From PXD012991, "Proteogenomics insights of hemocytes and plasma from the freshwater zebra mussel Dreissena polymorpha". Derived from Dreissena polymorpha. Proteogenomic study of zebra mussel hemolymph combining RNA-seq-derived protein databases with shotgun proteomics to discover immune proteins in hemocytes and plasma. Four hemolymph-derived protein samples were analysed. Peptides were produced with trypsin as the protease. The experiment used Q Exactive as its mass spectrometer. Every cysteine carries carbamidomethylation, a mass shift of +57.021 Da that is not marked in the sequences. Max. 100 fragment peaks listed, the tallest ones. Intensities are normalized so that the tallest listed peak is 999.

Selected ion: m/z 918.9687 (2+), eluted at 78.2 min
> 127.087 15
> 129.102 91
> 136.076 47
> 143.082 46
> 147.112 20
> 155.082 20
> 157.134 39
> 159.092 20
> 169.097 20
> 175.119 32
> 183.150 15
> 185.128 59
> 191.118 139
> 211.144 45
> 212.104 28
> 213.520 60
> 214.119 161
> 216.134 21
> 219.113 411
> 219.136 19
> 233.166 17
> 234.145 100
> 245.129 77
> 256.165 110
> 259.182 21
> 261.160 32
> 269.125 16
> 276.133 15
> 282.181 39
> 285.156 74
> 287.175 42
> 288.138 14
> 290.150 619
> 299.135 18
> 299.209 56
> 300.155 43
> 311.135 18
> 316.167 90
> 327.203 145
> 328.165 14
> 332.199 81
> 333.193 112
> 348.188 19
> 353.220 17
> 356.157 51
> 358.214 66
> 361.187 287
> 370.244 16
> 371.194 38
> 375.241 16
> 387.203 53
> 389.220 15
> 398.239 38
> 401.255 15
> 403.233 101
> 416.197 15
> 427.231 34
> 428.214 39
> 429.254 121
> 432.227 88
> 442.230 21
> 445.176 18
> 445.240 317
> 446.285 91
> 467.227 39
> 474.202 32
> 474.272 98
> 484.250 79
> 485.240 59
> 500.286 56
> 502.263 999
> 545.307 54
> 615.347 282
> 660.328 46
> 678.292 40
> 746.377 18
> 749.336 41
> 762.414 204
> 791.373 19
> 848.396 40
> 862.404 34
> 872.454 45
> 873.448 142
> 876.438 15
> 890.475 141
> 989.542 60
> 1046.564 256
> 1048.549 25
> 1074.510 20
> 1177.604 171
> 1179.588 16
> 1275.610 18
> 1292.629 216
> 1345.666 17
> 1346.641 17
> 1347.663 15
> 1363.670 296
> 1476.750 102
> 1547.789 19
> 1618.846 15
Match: FAAALADMGVQFIGPNSK
Match confidence: 99%
Close rivals: -
Modified residues: none
Precursor error: -0.6 ppm
Share of listed intensity explained: 80%
From protein: Propionyl-CoA carboxylase alpha chain, mitochondrial (DPMN_138067, A0A9D4JEA1)
Observed mass: 1835.923 Da
Residues the ladder does not order: F1-A2
Fragment ions:
147.11	y1
234.15	y2
348.19	y3
445.24	y4
502.26	y5
615.35	y6
762.41	y7
890.48	y8
989.54	y9
1046.56	y10
1177.60	y11
1292.63	y12
1363.67	y13
1476.75	y14
1547.79	y15
219.11	b2
290.15	b3
361.19	b4
474.27	b5
545.31	b6
791.37	b8
848.40	b9
129.10	y1-H2O
216.13	y2-H2O
427.23	y4-H2O
428.21	y4-NH3
484.25	y5-H2O
485.24	y5-NH3
872.45	y8-H2O
873.45	y8-NH3
1275.61	y12-NH3
1345.67	y13-H2O
1346.64	y13-NH3
191.12	a2
333.19	a4
127.09	int(GP-CO)
143.08	int(AA)
155.08	int(GP)
157.13	int(AL-CO)
185.13	int(AL)
212.10	int(PN)
214.12	int(AAA)
233.17	int(FI-CO)
256.17	int(AAL)
261.16	int(FI)
269.13	int(GPN)
276.13	int(QF)
285.16	int(GVQ)
288.14	int(MGV)
299.14	int(PNS)
300.16	int(LAD)
327.20	int(AAAL)
356.16	int(GPNS)
371.19	int(ALAD)
389.22	int(QFI)
416.20	int(MGVQ)
432.23	int(GVQF)